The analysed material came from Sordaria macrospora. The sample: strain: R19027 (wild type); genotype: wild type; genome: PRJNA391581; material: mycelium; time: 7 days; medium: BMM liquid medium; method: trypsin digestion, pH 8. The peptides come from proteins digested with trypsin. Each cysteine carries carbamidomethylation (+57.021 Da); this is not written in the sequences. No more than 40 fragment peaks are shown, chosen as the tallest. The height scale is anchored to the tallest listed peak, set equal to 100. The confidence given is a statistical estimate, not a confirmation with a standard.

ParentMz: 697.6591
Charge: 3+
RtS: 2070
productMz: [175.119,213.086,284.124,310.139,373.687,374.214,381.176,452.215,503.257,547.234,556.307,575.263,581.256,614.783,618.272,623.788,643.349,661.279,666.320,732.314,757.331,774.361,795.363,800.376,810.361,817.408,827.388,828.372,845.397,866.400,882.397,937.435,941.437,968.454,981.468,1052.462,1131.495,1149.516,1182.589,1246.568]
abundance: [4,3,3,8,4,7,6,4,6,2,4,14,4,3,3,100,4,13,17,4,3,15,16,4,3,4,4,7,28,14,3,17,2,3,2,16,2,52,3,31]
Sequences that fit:
1. DSSKENIAPPDAAEYEAQR | 0.99
Mods: none; Backbone bonds with an ion: 13 of 18; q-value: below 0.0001; Species: Sordaria macrospora; Observed mass: 2089.955 Da; Order taken from the database: D1-E5, A17-Q18
Identified fragments: {"y1": 175.119, "y3": 374.214, "y4": 503.257, "y5": 666.320, "y6": 795.363, "y7": 866.400, "y8": 937.435, "y9": 1052.462, "y10": 1149.516, "y10++": 575.263, "y11": 1246.568, "y11++": 623.788, "b5": 547.234, "b6": 661.279, "b7": 774.361, "b8": 845.397, "y11-H2O++": 614.783, "b7-NH3": 757.331, "b8-H2O": 827.388, "b8-NH3": 828.372, "a8": 817.408, "int. PD": 213.086, "int. PDA": 284.124, "int. PPD": 310.139, "int. APPD": 381.176, "int. PPDAA": 452.215, "int. PPDAAE": 581.256}